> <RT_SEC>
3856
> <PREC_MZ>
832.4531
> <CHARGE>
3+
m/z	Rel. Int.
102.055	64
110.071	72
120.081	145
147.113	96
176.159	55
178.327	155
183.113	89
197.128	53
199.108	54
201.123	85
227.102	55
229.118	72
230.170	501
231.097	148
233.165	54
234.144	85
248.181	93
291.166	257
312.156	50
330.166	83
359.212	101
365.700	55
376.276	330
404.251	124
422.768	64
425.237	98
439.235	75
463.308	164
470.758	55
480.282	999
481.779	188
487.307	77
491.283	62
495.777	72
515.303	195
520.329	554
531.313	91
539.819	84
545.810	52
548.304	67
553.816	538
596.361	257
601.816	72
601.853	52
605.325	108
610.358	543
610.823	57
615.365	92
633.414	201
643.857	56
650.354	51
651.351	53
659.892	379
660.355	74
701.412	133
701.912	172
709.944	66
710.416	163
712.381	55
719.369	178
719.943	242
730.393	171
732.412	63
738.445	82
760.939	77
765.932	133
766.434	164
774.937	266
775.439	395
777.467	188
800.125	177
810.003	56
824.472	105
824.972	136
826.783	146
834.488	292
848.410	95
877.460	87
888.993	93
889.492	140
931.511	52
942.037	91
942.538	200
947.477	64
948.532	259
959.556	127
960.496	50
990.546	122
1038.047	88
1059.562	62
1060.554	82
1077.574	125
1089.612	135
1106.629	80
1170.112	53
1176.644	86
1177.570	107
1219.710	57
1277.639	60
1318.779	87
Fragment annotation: 102.055 a(1), 120.081 imm F, 230.170 whole tag, 312.156 int VTE-H2O, 330.166 int VTE, 365.700 b(5)++, 376.276 y(1), 439.235 b(6)++, 463.308 y(2), 487.307 b(2), 495.777 b(7)++, 520.329 y(3), 615.365 b(4), 633.414 y(4), 651.351 b(10)-H2O++, 660.355 b(10)++, 712.381 b(5)-H2O, 730.393 b(5), 777.467 y(6), 826.783 parent-NH3+++, 834.488 y(7), 877.460 b(6), 931.511 y(8)-NH3, 948.532 y(8), 990.546 b(7), 1059.562 y(9)-H2O, 1077.574 y(9), 1089.612 b(8), 1176.644 y(10)
Putative IDs:
1. EK(tmt)GADFLVTEVENGGSLGSK(tmt): fairly high
Modifications: a TMT 6/10/11-plex tag on K2 and a TMT 6/10/11-plex tag on K20 | Explained intensity: 31% | Cleavages seen: 15 of 19 | From protein: Pyruvate kinase PKM (Pkm, P52480) | Residues: 187-206 | Organism: Mus musculus

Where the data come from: The sample derives from Mus musculus. Sample conditions: strain: C57BL/6J; material: quadriceps muscle; extract: TiO2 phosphopeptide enrichment (acetyl-lysine flow-through); sex: male; mixed groups: young, aged, aged + Corylin, pooled reference. Cleaved with trypsin. The instrument used was Orbitrap Fusion Lumos.